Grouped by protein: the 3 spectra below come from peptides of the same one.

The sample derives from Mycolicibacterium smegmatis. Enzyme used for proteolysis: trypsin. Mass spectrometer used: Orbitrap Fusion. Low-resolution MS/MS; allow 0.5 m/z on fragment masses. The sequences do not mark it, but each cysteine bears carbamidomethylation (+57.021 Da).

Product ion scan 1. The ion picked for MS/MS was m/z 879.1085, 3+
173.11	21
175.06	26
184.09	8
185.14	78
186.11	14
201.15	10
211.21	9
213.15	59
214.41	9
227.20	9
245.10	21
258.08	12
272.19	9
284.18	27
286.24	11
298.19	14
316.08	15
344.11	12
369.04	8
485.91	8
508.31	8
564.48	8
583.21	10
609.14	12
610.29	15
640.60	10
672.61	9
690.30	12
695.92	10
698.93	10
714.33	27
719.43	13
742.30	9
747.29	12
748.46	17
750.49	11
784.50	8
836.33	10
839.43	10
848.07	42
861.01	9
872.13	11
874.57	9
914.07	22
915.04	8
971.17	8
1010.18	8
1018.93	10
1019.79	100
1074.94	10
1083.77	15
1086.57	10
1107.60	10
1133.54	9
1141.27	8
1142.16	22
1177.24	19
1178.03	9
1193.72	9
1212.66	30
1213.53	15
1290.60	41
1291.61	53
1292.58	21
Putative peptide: VLAADEPLSLQAHPSAAQAQEGFER - confident
Fragment assignments: 185.14 a2 | 213.15 b2 | 1290.60 y12 | 714.33 y13(2+) | 284.18 b3 | 175.06 y1 | 914.07 y17(2+) | 1083.77 y20(2+) | 747.29 y6-H2O | 836.33 y7 | 1018.93 y19(2+) | 1193.72 y11 | 1141.27 y21(2+) | 508.31 y4

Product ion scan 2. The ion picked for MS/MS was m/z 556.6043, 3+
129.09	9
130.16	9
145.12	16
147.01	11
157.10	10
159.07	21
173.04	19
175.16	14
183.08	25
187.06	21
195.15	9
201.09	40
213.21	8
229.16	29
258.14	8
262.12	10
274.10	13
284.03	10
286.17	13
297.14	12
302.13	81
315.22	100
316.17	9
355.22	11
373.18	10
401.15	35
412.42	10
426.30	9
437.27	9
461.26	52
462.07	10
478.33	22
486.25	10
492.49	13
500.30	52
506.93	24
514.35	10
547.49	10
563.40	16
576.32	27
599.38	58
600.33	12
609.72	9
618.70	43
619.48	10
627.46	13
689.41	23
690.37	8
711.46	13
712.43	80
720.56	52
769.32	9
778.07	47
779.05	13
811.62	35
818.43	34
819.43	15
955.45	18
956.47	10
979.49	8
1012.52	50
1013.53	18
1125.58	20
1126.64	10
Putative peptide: LDGEQLGHEIDAQSR - confident
Fragment assignments: 461.26 y4 | 720.56 y13(2+) | 1012.52 y9 | 778.07 y14(2+) | 201.09 a2 | 818.43 y7 | 229.16 b2 | 576.32 y5 | 506.93 y9(2+) | 689.41 y6 | 478.33 y8(2+) | 1125.58 y10 | 955.45 y8 | 1013.53 y9 isotope | 563.40 y10(2+) | 819.43 y7 isotope | 175.16 y1 | 627.46 y11(2+) | 286.17 b3 | 956.47 y8 isotope | 462.07 y4 isotope | 373.18 y3-NH3 | 262.12 y2 | 1126.64 y10 isotope | 157.10 y1-H2O | 258.14 a3 | 979.49 b9 | 690.37 y6 isotope

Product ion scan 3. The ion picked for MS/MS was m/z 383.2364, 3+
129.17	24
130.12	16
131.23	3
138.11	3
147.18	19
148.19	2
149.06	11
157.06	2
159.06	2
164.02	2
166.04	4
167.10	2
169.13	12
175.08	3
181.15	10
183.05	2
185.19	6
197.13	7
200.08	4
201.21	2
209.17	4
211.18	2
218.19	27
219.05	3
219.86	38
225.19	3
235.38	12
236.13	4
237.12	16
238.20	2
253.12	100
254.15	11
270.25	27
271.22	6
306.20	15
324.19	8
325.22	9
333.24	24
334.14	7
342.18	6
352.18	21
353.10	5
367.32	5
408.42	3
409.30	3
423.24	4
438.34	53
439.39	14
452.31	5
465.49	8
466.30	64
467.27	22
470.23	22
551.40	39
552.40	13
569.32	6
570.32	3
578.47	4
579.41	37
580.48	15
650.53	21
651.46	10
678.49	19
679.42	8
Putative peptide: LRPVIVHDAK - confident
Fragment assignments: 466.30 b4 | 438.34 a4 | 579.41 b5 | 218.19 y2 | 270.25 b2 | 129.17 y1-H2O | 333.24 y3 | 467.27 b4 isotope | 470.23 y4 | 147.18 y1 | 678.49 b6 | 580.48 b5 isotope | 679.42 b6 isotope | 569.32 y5 | 367.32 b3 | 570.32 y5 isotope | 408.42 b7(2+)

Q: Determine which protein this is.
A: mannose-6-phosphate isomerase (manA, I7G517).

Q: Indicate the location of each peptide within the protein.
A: VLAADEPLSLQAHPSAAQAQEGFER (87-111), LRPVIVHDAK (310-319), LDGEQLGHEIDAQSR (337-351).

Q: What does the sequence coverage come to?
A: The protein has 408 residues and they cover 50 of them (12%).